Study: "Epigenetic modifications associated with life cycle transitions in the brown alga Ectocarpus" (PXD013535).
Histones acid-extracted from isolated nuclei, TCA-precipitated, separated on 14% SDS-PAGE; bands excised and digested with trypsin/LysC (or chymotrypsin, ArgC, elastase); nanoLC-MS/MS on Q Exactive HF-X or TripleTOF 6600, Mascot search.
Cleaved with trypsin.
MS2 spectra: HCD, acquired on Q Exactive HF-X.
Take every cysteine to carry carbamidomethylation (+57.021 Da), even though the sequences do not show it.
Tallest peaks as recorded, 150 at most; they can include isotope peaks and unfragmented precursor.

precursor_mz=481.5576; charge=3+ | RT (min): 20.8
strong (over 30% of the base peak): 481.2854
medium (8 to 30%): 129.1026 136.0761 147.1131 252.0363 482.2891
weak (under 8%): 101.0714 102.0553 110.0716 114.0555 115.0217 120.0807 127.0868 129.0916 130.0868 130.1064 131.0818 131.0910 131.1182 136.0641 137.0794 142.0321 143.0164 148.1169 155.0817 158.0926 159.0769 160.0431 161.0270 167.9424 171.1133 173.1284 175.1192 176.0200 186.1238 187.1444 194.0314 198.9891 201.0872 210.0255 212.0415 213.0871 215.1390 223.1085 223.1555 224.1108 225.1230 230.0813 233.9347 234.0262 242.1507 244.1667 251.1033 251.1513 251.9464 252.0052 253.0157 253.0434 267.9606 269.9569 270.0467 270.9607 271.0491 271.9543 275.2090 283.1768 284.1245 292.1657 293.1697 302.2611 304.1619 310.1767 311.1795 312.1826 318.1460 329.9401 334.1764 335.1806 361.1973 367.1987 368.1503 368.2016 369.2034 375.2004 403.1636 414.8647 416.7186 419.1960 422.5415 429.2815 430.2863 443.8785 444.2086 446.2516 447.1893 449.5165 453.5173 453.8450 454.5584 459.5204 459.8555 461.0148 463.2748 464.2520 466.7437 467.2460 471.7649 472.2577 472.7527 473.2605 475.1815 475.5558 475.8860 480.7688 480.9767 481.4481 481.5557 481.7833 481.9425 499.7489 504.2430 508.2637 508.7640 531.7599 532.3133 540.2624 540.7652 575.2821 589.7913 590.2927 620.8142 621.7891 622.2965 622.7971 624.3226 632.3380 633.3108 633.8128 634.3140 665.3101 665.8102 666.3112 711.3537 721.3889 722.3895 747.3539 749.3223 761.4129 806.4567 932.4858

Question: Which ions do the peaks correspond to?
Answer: y1 +R (175.12) | y2 +E (304.16) | y3 +A (375.20) | y4 +E (504.24) | y5 +K (632.34) | y8 +GKD (932.49) | y8^2 (466.74) | y9^2 +M[Oxidation] (540.26) | y10^2 +Y (621.79) | y10^3 (414.86) | y11^2 +S (665.31) | y11^3 (443.88) | b1 +[Acetyl]-A (114.06) | b2 +S (201.09) | y1-NH3 (158.09) | y9-CH4SO^2 (508.26) | y10-CH4SO^2 (589.79) | y11-CH4SO^2 (633.31) | b4-CH4SO (447.19) | prec-H2O^3 (475.56) | prec-NH3^3 (475.89) | prec^3 (481.56) | imm(E) (102.06) | imm(Y) (136.08) | y11^3 isotope (444.21) | y8^2 isotope (467.25) | y9-CH4SO^2 isotope (508.76) | y9^2 isotope (540.77) | y10-CH4SO^2 isotope (590.29) | y10^2 isotope (622.30) | y10^2 2nd isotope (622.80) | y11-CH4SO^2 isotope (633.81) | y11-CH4SO^2 2nd isotope (634.31) | y11^2 isotope (665.81) | y11^2 2nd isotope (666.31)

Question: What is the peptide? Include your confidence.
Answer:
1. [Acetyl]-ASYM[Oxidation]GKDKEAER (99%)